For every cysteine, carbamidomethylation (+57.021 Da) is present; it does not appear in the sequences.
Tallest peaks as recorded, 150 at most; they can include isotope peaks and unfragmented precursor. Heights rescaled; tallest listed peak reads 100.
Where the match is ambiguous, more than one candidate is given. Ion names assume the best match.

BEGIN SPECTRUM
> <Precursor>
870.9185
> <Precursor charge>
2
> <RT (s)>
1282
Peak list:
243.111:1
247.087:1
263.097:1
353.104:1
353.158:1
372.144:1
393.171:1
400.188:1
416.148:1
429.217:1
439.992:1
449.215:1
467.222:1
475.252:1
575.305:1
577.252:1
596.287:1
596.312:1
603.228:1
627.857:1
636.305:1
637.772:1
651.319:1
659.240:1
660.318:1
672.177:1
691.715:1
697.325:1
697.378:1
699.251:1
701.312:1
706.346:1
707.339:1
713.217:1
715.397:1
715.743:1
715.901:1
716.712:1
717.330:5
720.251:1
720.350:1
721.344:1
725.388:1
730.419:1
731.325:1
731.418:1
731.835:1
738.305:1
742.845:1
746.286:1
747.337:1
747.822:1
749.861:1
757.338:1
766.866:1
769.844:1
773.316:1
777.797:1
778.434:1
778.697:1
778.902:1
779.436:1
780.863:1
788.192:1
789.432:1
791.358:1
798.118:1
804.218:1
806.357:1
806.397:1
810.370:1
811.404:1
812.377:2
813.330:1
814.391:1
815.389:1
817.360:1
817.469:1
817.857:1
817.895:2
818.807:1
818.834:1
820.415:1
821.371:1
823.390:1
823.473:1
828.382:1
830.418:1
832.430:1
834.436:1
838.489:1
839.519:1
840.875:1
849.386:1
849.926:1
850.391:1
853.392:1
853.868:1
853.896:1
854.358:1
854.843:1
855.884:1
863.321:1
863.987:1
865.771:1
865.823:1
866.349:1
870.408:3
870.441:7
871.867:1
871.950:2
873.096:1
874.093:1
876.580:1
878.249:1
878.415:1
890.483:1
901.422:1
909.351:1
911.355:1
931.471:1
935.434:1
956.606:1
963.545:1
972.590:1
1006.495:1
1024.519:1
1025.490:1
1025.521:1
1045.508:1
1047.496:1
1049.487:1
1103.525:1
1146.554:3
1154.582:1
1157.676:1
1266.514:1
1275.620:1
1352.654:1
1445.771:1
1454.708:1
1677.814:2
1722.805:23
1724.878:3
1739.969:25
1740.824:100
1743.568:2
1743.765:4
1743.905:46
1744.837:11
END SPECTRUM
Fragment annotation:
717.330	y(6)
830.418	y(7)
931.471	y(8)
1045.508	y(9)
1146.554	y(10)
706.346	y(12)++
749.861	y(13)++
806.397	y(14)++
467.222	b(4)
810.370	b(7)
1024.519	b(9)
697.325	y(12)-H2O++
449.215	b(4)-H2O
1006.495	b(9)-H2O
1103.525	b(10)-H2O
1740.824	precursor
1025.521	b(9) iso1
First choice: ELSHQTNTLPEVCGR [90%]
Elemental formula: C71H117N23O26S; Precursor mass error: -2.1 ppm; Bond coverage: 9 of 14; Species: Escherichia coli; Observed mass: 1739.822 Da; Peptide ends: one end was not made by the enzyme; Order not shown by the fragments: P10-R15

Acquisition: Species listed for the study: Saccharomyces cerevisiae and Escherichia coli str. K-12 substr. W3110. The sample: extract: newly synthesised protein eluate (amino acid-blocked streptavidin beads). The proteins had been digested by trypsin. The measurements were made on Bruker Daltonics timsTOF series.